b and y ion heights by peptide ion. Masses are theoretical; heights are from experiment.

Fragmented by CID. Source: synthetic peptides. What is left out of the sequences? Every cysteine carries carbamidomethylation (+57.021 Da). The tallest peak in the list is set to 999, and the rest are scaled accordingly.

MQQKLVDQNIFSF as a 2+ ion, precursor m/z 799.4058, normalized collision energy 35
253.12	30	y_2
260.11	39	b_2
388.16	95	b_3
400.19	296	y_3
486.25	60	b_8++
513.27	60	y_4
516.26	110	b_4
543.27	107	b_9++
599.82	452	b_10++
627.31	282	y_5
629.34	211	b_5
669.86	92	y_11++
673.35	293	b_11++
716.87	521	b_12++
728.41	999	b_6
755.37	450	y_6
843.44	305	b_7
870.40	407	y_7
969.47	150	y_8
971.50	408	b_8
1082.55	100	y_9
1085.54	182	b_9
1198.62	863	b_10
1210.65	50	y_10
1338.71	97	y_11
1345.69	112	b_11
1432.73	14	b_12

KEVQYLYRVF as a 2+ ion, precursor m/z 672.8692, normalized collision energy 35
258.14	81	b_2
265.15	21	y_2
324.67	4	b_5++
357.21	153	b_3
381.21	2	b_6++
421.26	314	y_3
430.74	2	y_6++
462.74	6	b_7++
485.27	38	b_4
494.77	8	y_7++
544.30	5	y_8++
584.32	608	y_4
608.82	3	y_9++
648.34	72	b_5
697.40	636	y_5
761.42	183	b_6
860.47	999	y_6
924.48	134	b_7
988.53	699	y_7
1080.58	51	b_8
1087.59	964	y_8
1179.65	19	b_9
1216.64	651	y_9

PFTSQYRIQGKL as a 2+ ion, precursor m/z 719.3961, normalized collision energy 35
245.13	94	b_2
260.20	39	y_2
317.22	106	y_3
346.18	83	b_3
433.21	30	b_4
439.27	3	y_7++
445.28	62	y_4
497.26	31	b_8++
503.30	72	y_8++
546.81	24	y_9++
558.36	49	y_5
561.27	145	b_5
561.29	145	b_9++
589.80	156	b_10++
597.34	363	y_10++
653.85	999	b_11++
670.87	278	y_11++
714.46	47	y_6
724.33	22	b_6
877.53	238	y_7
880.43	135	b_7
993.52	178	b_8
1005.58	101	y_8
1092.62	164	y_9
1121.57	310	b_9
1178.60	142	b_10
1193.66	220	y_10
1306.69	4	b_11
1340.73	14	y_11

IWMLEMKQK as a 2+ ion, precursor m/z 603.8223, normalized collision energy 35
275.17	43	y_2
300.17	392	b_2
332.18	7	y_5++
403.27	45	y_3
431.21	138	b_3
454.24	98	y_7++
530.77	82	b_8++
534.31	184	y_4
544.30	62	b_4
547.28	530	y_8++
663.35	215	y_5
673.34	58	b_5
776.43	412	y_6
804.38	67	b_6
907.47	999	y_7
932.47	45	b_7
1060.53	111	b_8
1093.55	36	y_8

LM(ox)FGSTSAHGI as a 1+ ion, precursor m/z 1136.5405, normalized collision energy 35
326.18	36	y_3
397.22	36	y_4
408.20	3	b_3
465.22	3	b_4
484.25	90	y_5
552.25	11	b_5
585.30	62	y_6
653.30	5	b_6
672.33	56	y_7
729.35	213	y_8
740.33	18	b_7
811.37	52	b_8
876.42	414	y_9
948.42	999	b_9
1005.45	378	b_10
1023.46	137	y_10

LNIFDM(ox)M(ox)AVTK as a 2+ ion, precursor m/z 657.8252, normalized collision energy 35
228.13	364	b_2
248.16	183	y_2
283.15	1	y_5++
341.22	193	b_3
347.23	70	y_3
356.67	2	y_6++
414.19	6	y_7++
418.27	58	y_4
487.72	47	y_8++
488.29	88	b_4
544.26	546	y_9++
565.30	65	y_5
601.28	108	y_10++
603.31	112	b_5
712.34	238	y_6
750.35	19	b_6
827.36	583	y_7
897.38	27	b_7
968.42	48	b_8
974.43	999	y_8
1067.49	179	b_9
1087.52	336	y_9
1168.54	65	b_10
1201.56	10	y_10